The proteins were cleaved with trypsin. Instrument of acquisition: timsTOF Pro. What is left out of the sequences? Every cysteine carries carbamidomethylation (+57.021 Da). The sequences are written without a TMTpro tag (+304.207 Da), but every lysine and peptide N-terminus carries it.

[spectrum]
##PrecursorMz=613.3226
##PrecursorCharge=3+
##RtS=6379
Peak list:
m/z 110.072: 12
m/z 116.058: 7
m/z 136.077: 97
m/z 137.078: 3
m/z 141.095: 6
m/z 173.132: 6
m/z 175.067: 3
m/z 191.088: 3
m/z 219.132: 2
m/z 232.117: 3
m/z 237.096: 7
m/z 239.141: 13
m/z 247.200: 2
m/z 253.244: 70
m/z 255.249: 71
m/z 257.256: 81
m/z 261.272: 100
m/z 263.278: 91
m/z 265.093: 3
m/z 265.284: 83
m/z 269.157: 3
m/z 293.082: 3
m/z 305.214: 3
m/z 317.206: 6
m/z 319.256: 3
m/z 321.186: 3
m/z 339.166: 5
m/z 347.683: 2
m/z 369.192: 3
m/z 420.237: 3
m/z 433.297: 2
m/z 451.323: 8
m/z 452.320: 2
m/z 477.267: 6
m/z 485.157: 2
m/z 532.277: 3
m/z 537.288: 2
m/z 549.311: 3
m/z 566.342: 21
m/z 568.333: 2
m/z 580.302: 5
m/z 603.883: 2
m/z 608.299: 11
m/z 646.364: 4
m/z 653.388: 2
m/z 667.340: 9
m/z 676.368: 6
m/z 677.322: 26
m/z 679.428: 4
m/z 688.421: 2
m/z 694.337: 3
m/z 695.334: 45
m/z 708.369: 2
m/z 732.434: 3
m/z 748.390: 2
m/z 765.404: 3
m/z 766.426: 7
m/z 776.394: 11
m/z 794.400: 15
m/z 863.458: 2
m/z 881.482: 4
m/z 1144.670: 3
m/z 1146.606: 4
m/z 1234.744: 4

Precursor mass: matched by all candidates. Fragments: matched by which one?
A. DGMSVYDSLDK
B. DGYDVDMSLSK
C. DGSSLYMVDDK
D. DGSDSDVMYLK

DGMSVYDSLDK, labeled A. Matched b and y ions by option: 9 for A, 3 for B, 4 for C and 3 for D.

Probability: 99%
Assigned peaks:
136.077 Y immonium
695.334 b4
677.322 b4-H2O
566.342 y2
794.400 b5
608.299 b3
776.394 b5-H2O
667.340 a4
451.323 y1
477.267 b2
580.302 a3
679.428 y3
881.482 y5
549.311 y2-NH3
420.237 b1
305.214 whole tag